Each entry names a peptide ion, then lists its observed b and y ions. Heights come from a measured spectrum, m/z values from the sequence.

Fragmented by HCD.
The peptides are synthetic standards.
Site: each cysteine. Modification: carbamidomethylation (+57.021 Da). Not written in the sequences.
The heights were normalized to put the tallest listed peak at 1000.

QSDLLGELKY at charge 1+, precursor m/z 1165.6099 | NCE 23
423.260   110 [y3]
444.209   100 [b4]
552.303   70 [y4]
557.293   160 [b5]
609.324   400 [y5]
722.408   190 [y6]
743.357   690 [b7]
835.492   510 [y7]
856.441   1000 [b8]
950.519   170 [y8]
984.536   940 [b9]

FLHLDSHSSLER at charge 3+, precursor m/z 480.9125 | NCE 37
175.119   390 [y1]
304.162   60 [y2]
364.688   160 [y6++]
398.219   200 [b3]
408.204   140 [y7++]
417.246   110 [y3]
465.717   110 [y8++]
504.278   390 [y4]
522.259   160 [y9++]
590.789   100 [y10++]
591.310   1000 [y5]
626.330   40 [b5]
728.369   110 [y6]
815.401   260 [y7]
930.428   370 [y8]
1043.512   240 [y9]

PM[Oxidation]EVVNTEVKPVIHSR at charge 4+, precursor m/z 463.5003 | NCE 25
200.109   188 [y3++]
245.095   219 [b2]
262.151   219 [y2]
312.531   156 [y8+++]
354.711   500 [y6++]
374.138   156 [b3]
389.228   375 [y10+++]
399.210   469 [y3]
418.759   281 [y7++]
427.242   219 [y11+++]
460.265   94 [y12+++]
468.293   438 [y8++]
473.206   1000 [b4]
512.294   156 [y4]
532.814   344 [y9++]
572.275   562 [b5]
583.338   750 [y10++]
585.314   156 [y15+++]
640.359   656 [y11++]
670.350   188 [b12++]
686.318   312 [b6]
689.894   156 [y12++]
708.415   844 [y6]
739.428   62 [y13++]
836.510   31 [y7]
916.408   31 [b8]

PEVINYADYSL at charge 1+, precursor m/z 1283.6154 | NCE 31
227.103   570 [b2]
326.171   1000 [b3]
439.255   340 [b4]
553.298   230 [b5]
716.361   240 [b6]
787.398   90 [b7]
902.425   290 [b8]
1065.489   50 [b9]

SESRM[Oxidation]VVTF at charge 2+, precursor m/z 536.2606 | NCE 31
166.086   890 [y1]
217.082   240 [b2]
267.134   920 [y2]
304.129   100 [b5++]
353.663   210 [b6++]
453.721   170 [b8++]
607.250   200 [b5]
706.319   850 [b6]
805.387   1000 [b7]
855.439   130 [y7]
906.435   250 [b8]

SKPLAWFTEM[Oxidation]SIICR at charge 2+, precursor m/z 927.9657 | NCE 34
175.119   207 [y1]
216.134   370 [b2]
313.187   43 [b3]
335.150   185 [y2]
448.234   283 [y3]
497.308   76 [b5]
561.318   76 [y4]
648.350   272 [y5]
683.388   130 [b6]
795.385   207 [y6]
820.402   446 [y13++]
830.456   54 [b7]
924.428   261 [y7]
1025.475   707 [y8]
1172.544   935 [y9]
1294.614   1000 [b11]
1358.623   663 [y10]
1429.660   467 [y11]
1639.797   65 [y13]

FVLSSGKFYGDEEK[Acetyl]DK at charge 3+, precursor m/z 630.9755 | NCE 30
147.113   30 [y1]
247.144   340 [b2]
262.140   50 [y2]
360.228   20 [b3]
432.245   50 [y3]
561.288   40 [y4]
650.806   40 [y10++]
679.317   80 [y11++]
690.330   60 [y5]
722.833   180 [y12++]
766.349   450 [y13++]
805.357   40 [y6]
822.891   1000 [y14++]
862.379   180 [y7]
866.477   10 [b8]
872.425   70 [y15++]
1025.442   170 [y8]
1172.511   180 [y9]

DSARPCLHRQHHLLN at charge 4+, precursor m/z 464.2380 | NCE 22
133.061   455 [y1]
203.066   91 [b2]
246.145   61 [y2]
499.241   273 [b12+++]
527.616   151 [y12+++]
527.786   30 [y8++]
536.936   667 [b13+++]
551.295   727 [y13+++]
574.630   1000 [b14+++]
580.306   212 [y14+++]
679.828   61 [b11++]
748.358   61 [b12++]

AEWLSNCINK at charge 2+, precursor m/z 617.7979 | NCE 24
147.113   50 [y1]
201.087   250 [b2]
261.156   130 [y2]
374.240   30 [y3]
387.166   440 [b3]
500.250   150 [b4]
517.758   630 [y8++]
534.270   50 [y4]
587.282   60 [b5]
648.313   170 [y5]
735.345   1000 [y6]
848.429   550 [y7]
861.356   20 [b7]
974.440   20 [b8]
1034.509   420 [y8]
1088.483   10 [b9]